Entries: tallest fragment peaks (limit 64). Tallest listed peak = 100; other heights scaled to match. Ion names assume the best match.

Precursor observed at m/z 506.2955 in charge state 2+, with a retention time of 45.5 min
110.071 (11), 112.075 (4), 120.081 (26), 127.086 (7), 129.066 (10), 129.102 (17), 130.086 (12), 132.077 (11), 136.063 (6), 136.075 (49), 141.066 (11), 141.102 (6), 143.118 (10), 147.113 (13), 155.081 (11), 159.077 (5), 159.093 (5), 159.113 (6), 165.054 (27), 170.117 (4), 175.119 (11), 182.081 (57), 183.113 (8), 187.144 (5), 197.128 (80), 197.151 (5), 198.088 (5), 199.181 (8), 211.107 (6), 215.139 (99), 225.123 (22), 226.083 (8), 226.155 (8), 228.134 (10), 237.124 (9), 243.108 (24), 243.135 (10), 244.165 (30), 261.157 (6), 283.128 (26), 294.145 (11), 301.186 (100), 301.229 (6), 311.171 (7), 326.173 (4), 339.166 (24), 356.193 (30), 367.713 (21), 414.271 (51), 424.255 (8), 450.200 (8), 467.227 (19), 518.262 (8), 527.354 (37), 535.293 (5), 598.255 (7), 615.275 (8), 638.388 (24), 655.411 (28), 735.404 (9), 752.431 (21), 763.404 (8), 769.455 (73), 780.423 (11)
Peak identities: 301.186 [y3] | 215.139 [a2] | 769.455 [y7] | 414.271 [y4] | 527.354 [y5] | 244.165 [y2] | 356.193 [internal LNQ] | 655.411 [y6] | 339.166 [b3-H2O] | 243.108 [internal NQ] | 638.388 [y6-NH3] | 225.123 [b2-H2O] | 752.431 [y7-NH3] | 467.227 [b4-H2O] | 129.102 [y1-H2O] | 147.113 [y1] | 130.086 [y1-NH3] | 155.081 [internal GP] | 243.135 [b2] | 228.134 [internal LN] | 226.155 [y2-H2O] | 127.086 [internal GP-CO]
Peptide candidates:
1) ELNQLLGPK [confident, 99%]
Modified residues: none
Chemical formula: C45H78N12O14
Error: +0.4 ppm
Bonds covered: 7 of 8
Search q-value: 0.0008
From protein: N-acyl-aromatic-L-amino acid amidohydrolase (carboxylate-forming) (ACY3, Q96HD9)
Residues: 95-103
Observed mass: 1010.576 Da
Residues whose order the peaks leave open: E1-L2

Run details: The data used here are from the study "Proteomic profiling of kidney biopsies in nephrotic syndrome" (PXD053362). Organism(s): Homo sapiens. Sample details: material: laser-microdissected kidney biopsy tissue (FFPE); clinical group: idiopathic nephrotic syndrome. Digestion enzyme: trypsin. Instrument: Orbitrap Exploris 480; fragmentation: HCD.